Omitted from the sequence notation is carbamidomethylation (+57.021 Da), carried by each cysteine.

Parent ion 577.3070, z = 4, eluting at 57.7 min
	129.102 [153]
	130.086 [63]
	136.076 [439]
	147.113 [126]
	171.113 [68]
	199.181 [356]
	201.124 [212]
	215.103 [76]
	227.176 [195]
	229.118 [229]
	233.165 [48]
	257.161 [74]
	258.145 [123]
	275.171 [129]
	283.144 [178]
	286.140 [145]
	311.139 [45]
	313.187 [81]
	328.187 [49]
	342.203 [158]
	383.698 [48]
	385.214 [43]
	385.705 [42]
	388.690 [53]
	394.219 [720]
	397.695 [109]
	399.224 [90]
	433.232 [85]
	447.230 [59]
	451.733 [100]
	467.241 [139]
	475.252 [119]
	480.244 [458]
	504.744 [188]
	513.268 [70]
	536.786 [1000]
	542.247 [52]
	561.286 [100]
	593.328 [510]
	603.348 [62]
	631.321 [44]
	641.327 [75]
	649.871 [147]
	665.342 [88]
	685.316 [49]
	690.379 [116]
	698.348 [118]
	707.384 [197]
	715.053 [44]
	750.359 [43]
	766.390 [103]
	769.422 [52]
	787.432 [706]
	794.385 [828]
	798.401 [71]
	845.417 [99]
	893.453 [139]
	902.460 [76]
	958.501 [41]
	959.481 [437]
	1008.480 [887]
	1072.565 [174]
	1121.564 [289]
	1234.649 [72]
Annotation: 147.113 is y(1) | 275.171 is y(2) | 475.252 is y(4) | 603.348 is y(5) | 690.379 is y(6) | 787.432 is y(7) | 394.219 is y(7)++ | 902.460 is y(8) | 451.733 is y(8)++ | 959.481 is y(9) | 480.244 is y(9)++ | 1072.565 is y(10) | 536.786 is y(10)++ | 593.328 is y(11)++ | 649.871 is y(12)++ | 707.384 is y(13)++ | 715.053 is y(19)+++ | 311.139 is b(2) | 467.241 is b(3) | 665.342 is b(5) | 794.385 is b(6) | 397.695 is b(6)++ | 893.453 is b(7) | 447.230 is b(7)++ | 1008.480 is b(8) | 504.744 is b(8)++ | 1121.564 is b(9) | 561.286 is b(9)++ | 1234.649 is b(10) | 129.102 is y(1)-H2O | 130.086 is y(1)-NH3 | 257.161 is y(2)-H2O | 258.145 is y(2)-NH3 | 769.422 is y(7)-H2O | 385.214 is y(7)-H2O++ | 385.705 is y(7)-NH3++ | 388.690 is b(6)-H2O++ | 283.144 is a(2) | 766.390 is a(6) | 171.113 is LG internal | 199.181 is LL-CO internal | 201.124 is EV-CO internal | 215.103 is VD internal | 227.176 is LL internal | 229.118 is EV internal | 286.140 is LGD internal | 313.187 is PSK internal | 328.187 is VDL internal | 342.203 is DLL internal | 399.224 is LLGD internal | 513.268 is PSKAE internal | 542.247 is PTEVD internal | 641.327 is PSKAEQ internal | 136.076 is imm(Y)
First choice: YFRPTEVDLLLGDPSKAEQK (confidence 0.99)
Chemical formula: C104H164N26O33
Precursor mass error: +1.5 ppm
Backbone bonds with an ion: 17 of 19
Source protein: GDP-mannose 4,6-dehydratase (gmd, A0AA86APX6)
Order taken from the database: P4-T5, A17-E18

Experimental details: Species in the dataset: Sulfurospirillum multivorans and Sulfurospirillum cavolei NBRC 109482. Cells lysed by bead mill; crude extract run briefly into SDS gel, band excised, reduced, alkylated, trypsin digested, ZipTip desalted; nano-LC C18 90 min gradient, Orbitrap Fusion DDA with HCD. Experimental condition: material: cells; extract: crude extract, short SDS gel cleanup. Peptides were generated by digestion with trypsin. Fragmentation by HCD; spectra measured on Orbitrap Fusion.